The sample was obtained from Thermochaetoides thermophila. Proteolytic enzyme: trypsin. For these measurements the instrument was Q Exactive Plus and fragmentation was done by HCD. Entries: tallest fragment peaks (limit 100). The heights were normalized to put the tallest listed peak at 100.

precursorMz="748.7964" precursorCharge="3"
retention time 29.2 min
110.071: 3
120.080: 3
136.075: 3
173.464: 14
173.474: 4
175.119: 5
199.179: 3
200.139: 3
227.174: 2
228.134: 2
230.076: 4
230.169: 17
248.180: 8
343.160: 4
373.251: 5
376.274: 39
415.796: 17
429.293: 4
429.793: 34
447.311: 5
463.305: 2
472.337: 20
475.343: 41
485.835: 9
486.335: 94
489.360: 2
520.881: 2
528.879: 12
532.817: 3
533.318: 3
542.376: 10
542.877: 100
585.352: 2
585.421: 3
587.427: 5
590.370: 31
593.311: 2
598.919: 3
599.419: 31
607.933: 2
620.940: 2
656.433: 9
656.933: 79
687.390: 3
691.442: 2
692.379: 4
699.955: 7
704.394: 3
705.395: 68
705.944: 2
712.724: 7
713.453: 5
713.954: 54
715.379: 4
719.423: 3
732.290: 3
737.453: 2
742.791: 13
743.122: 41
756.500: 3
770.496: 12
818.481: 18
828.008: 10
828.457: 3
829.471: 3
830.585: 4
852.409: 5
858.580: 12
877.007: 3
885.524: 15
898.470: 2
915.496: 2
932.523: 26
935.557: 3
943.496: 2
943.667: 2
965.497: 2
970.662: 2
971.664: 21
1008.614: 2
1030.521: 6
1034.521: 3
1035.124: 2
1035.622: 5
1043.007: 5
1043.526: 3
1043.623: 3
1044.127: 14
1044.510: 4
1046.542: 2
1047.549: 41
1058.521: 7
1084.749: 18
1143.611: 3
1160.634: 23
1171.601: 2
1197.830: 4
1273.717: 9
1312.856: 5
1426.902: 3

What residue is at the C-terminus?
K, that is, lysine.

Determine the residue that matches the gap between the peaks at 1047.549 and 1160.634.
The residue matching the gap of 113.085 is leucine or isoleucine (L/I), residue mass 113.084.

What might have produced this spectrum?
[TMT6plex]-K[TMT6plex]TGLIIIDNIDDVK[TMT6plex] - very strong, 99%

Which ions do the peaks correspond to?
199.179 -> internal LI-CO, 200.139 -> internal NI-CO, 227.174 -> internal LI, 228.134 -> internal NI, 230.076 -> internal DN, 230.169 -> tag ion, 343.160 -> internal IDN, 373.251 -> b3(2+), 376.274 -> y1, 429.793 -> b4(2+), 475.343 -> y2, 486.335 -> b5(2+), 542.877 -> b6(2+), 587.427 -> b1, 590.370 -> y3, 599.419 -> b7(2+), 656.933 -> b8(2+), 687.390 -> y4-H2O, 705.395 -> y4, 713.954 -> b9(2+), 742.791 -> parent-H2O(3+), 743.122 -> parent-NH3(3+), 770.496 -> b10(2+), 818.481 -> y5, 828.008 -> b11(2+), 830.585 -> a4, 858.580 -> b4, 877.007 -> b12-NH3(2+), 885.524 -> b12(2+), 915.496 -> y6-NH3, 932.523 -> y6, 943.667 -> a5, 971.664 -> b5, 1030.521 -> y7-NH3, 1047.549 -> y7, 1084.749 -> b6, 1143.611 -> y8-NH3, 1160.634 -> y8, 1197.830 -> b7, 1273.717 -> y9, 1312.856 -> b8, 1426.902 -> b9

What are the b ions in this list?
b1, b3, b4, b5, b6, b7, b8, b9, b10, b11 and b12.